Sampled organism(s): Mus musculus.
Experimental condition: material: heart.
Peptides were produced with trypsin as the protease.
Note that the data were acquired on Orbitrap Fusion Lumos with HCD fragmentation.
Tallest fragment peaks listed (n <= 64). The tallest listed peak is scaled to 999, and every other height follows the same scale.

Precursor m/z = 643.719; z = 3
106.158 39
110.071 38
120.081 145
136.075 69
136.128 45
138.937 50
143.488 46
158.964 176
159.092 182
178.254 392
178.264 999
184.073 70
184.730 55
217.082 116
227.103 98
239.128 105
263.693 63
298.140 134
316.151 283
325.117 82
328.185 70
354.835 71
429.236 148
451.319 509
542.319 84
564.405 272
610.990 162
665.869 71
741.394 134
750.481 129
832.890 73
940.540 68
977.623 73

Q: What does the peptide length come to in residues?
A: 14 residues.

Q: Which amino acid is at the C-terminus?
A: The residue is lysine (K).

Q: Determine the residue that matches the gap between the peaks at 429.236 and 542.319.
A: The gap equals 113.083 and corresponds to leucine or isoleucine (L/I), which has a residue mass of 113.084.

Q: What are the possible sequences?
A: TDVLILPEAVQWIK(+304.21)
Assignment confidence: high, 99%

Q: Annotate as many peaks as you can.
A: immonium W at 159.092 | b(2) at 217.082 | b(3)-H2O at 298.140 | b(3) at 316.151 | int. DVL at 328.185 | b(4) at 429.236 | y(1) at 451.319 | b(5) at 542.319 | y(2) at 564.405 | y(3) at 750.481

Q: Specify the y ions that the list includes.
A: y1, y2 and y3.

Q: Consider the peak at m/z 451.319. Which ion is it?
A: Ion y(1) is the peak at m/z 451.319: the last residue (K), charge 1+.

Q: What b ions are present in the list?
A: b2, b3, b4 and b5.